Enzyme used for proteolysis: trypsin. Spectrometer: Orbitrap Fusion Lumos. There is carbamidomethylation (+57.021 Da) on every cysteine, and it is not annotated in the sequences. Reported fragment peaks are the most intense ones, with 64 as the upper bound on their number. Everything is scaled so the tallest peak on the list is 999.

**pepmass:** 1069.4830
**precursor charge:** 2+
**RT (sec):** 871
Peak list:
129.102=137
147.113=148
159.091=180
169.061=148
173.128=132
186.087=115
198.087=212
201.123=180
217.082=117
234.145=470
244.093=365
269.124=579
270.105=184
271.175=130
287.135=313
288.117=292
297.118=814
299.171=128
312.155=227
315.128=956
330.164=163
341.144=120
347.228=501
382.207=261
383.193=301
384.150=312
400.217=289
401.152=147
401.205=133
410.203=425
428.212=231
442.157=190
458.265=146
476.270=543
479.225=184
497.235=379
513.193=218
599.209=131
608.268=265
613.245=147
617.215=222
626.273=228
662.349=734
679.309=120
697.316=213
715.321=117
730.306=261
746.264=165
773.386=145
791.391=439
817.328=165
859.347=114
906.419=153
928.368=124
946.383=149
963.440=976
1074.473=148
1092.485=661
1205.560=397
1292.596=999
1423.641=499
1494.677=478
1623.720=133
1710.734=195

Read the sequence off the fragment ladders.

The precursor at m/z 1069.4830 with charge 2+ has a neutral mass of 2136.951 Da.

From a start of water plus a proton (19.018), the y ions read from the C-terminal end:
y1 147.113: +128.095 = K
y2 234.145: +87.032 = S
y3 347.228: +113.083 = L/I
y4 476.270: +129.042 = E
y5 662.349: +186.079 = W
y6 791.391: +129.042 = E
y7 906.419: +115.028 = D
y8 963.440: +57.021 = G
y9 1092.485: +129.045 = E
y10 1205.560: +113.075 = L/I
y11 1292.596: +87.036 = S
y12 1423.641: +131.045 = M
y13 1494.677: +71.036 = A
y14 1623.720: +129.043 = E
y15 1710.734: +87.014 = S
From the final y ion to the whole peptide (MH+): 427.22 = residues not identified by this step

Reading the b ions from the N-terminus, with a proton (1.007) as the start:
b? 244.093: +243.086 = maybe D + Q, or E + N, or G + W; order not shown
b? 315.128: +71.035 = A
b? 428.212: +113.084 = L/I
b? 715.321: +287.109 = maybe T + W; order not shown

Putting the steps together: [243.086]ALSEAMSLEGDEWELSK. This is not a full sequence. L stands for leucine or isoleucine, which have the same mass.

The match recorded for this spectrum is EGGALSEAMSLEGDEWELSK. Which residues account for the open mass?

The gap of 243.086 is EGG, calculated 243.086.
The whole peptide comes to 2136.952 Da, against 2136.951 measured.

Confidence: 99%
Annotation: y1 147.113, y2 234.145, y3 347.228, y4 476.270, y5 662.349, y6 791.391, y7 906.419, y8 963.440, y9 1092.485, y10 1205.560, y11 1292.596, y12 1423.641, y13 1494.677, y14 1623.720, y15 1710.734, b3 244.093, b4 315.128, b5 428.212, b8 715.321, y1-H2O 129.102, y4-H2O 458.265, y6-H2O 773.386, y9-H2O 1074.473, b2-H2O 169.061, b4-H2O 297.118, b5-H2O 410.203, b6-H2O 497.235, b7-H2O 626.273, b8-H2O 697.316, a4 287.135, a5 400.217, int LS-CO 173.128, int GGA 186.087, int LS 201.123, int SE 217.082, int SEA 288.117, int GGAL 299.171, int LSE-H2O 312.155, int LSE 330.164, int ALSE 401.205, immonium W 159.091